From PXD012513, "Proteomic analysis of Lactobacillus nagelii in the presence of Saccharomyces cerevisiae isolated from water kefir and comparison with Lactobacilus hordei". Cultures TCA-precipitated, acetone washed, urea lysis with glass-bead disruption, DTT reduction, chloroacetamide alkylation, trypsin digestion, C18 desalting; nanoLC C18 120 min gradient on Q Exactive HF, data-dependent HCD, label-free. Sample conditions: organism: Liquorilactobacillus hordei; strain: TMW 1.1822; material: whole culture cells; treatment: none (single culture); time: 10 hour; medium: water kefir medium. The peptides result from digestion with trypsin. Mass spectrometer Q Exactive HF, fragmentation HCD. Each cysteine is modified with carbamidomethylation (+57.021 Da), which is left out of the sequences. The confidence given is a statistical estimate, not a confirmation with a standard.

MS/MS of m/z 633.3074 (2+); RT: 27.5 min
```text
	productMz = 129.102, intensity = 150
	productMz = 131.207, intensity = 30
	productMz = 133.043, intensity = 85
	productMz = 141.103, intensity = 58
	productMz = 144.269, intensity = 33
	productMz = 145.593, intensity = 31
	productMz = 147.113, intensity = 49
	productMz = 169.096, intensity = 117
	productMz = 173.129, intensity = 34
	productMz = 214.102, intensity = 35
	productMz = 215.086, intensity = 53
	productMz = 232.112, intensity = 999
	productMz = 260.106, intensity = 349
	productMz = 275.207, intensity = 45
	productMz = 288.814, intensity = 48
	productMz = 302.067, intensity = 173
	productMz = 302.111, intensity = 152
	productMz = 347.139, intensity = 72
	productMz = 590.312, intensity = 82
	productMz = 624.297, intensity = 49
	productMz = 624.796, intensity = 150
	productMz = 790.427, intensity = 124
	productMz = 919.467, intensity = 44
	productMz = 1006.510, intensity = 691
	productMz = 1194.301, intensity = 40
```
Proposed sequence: CVSESLGEEKK - 0.99
Mods: only the fixed ones
Elemental formula: C51H88N14O21S
Precursor error: +2.6 ppm
Explained intensity: 78%
Protein's organism: Liquorilactobacillus hordei
Order not fixed by the main ion series: C1-V2, S5-L6, G7-E9
Fragment annotation: y(1)-H2O at 129.102, a(1) at 133.043, y(1) at 147.113, a(2) at 232.112, b(2) at 260.106, y(2) at 275.207, b(3) at 347.139, y(5) at 590.312, p-H2O(2+) at 624.297, p-NH3(2+) at 624.796, y(7) at 790.427, y(8) at 919.467, y(9) at 1006.510